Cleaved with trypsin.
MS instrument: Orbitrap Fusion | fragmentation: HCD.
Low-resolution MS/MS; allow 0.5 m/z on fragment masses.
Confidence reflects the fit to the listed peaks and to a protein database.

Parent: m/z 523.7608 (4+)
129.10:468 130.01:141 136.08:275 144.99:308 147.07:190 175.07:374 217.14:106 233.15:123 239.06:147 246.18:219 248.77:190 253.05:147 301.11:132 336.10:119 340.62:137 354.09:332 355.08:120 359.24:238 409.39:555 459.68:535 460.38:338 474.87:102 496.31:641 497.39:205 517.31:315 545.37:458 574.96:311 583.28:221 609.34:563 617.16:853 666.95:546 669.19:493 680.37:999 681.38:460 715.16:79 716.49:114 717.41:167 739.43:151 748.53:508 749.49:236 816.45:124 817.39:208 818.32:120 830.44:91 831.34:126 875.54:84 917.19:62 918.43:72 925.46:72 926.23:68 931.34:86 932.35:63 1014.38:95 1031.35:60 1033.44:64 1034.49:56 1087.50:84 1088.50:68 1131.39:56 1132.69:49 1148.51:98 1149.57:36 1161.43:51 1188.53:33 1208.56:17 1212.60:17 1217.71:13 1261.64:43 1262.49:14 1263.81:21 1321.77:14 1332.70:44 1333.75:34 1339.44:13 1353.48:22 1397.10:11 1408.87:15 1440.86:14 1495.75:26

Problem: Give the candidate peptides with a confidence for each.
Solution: SGVTDHYALDDTHALHLAR
Posterior probability: 0.99

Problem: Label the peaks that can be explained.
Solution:
175.07 y(1)
246.18 y(2)
359.24 y(3)
496.31 y(4)
248.77 y(4)++
609.34 y(5)
680.37 y(6)
340.62 y(6)++
409.39 y(7)++
918.43 y(8)
459.68 y(8)++
1033.44 y(9)
517.31 y(9)++
1148.51 y(10)
574.96 y(10)++
1261.64 y(11)
1332.70 y(12)
666.95 y(12)++
1495.75 y(13)
748.53 y(13)++
583.28 y(15)+++
617.16 y(16)+++
669.19 y(18)+++
144.99 b(2)
831.34 b(8)
739.43 y(13)-H2O++
817.39 y(7) or y(14)++
136.08 Imm-Y
497.39 y(4) 13C
681.38 y(6) 13C
1149.57 y(10) 13C
1262.49 y(11) 13C
1333.75 y(12) 13C

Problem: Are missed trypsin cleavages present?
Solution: No.

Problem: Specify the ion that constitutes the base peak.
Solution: It is y(6) at m/z 680.37: the last 6 residues (ALHLAR), charge 1+.

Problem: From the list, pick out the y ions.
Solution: y1, y2, y3, y4, y5, y6, y7, y8, y9, y10, y11, y12, y13, y15, y16 and y18.

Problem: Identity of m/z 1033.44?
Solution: You are looking at y(9) at m/z 1033.44, which corresponds to the last 9 residues (DTHALHLAR), charge 1+.